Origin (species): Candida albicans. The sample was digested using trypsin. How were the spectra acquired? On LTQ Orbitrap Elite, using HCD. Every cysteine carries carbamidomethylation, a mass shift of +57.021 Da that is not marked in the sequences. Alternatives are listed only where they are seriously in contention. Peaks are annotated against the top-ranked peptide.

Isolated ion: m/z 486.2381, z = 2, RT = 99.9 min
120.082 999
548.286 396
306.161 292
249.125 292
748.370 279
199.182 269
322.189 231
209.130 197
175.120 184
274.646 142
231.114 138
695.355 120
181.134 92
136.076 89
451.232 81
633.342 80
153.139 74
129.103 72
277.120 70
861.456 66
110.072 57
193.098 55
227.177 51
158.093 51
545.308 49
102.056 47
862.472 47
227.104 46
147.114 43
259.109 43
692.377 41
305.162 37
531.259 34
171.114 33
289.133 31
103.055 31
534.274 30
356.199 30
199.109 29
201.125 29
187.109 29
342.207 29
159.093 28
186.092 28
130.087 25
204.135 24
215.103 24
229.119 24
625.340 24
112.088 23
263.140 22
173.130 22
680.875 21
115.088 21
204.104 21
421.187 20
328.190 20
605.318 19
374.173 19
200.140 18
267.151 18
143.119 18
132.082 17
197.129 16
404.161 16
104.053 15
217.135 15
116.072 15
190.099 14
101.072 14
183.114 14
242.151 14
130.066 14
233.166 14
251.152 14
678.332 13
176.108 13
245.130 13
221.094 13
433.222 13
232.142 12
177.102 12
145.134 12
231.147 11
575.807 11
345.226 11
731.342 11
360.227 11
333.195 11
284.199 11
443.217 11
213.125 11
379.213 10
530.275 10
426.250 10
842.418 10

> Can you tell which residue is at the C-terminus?
That is arginine (R).

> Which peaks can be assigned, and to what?
102.056: a1, 112.088: Imm-R-NH3, 120.082: Imm-F, 158.093: y1-NH3, 175.120: y1, 199.109: internal-PE-CO, 217.135: internal-FP-CO, 227.104: internal-PE, 245.130: internal-FP, 249.125: a2, 259.109: b2-H2O, 274.646: y4^2, 277.120: b2, 305.162: y2-NH3, 322.189: y2, 374.173: internal-FPE, 433.222: y3-H2O, 451.232: y3, 530.275: y4-H2O, 531.259: y4-NH3, 548.286: y4, 678.332: y5-NH3, 695.355: y5, 842.418: y6

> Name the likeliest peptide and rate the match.
1. EFFPEFR (0.99)

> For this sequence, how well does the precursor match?
Referenced to the computed m/z of 486.2347, the error is +7.0 ppm.

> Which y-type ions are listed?
y1, y2, y3, y4, y5 and y6.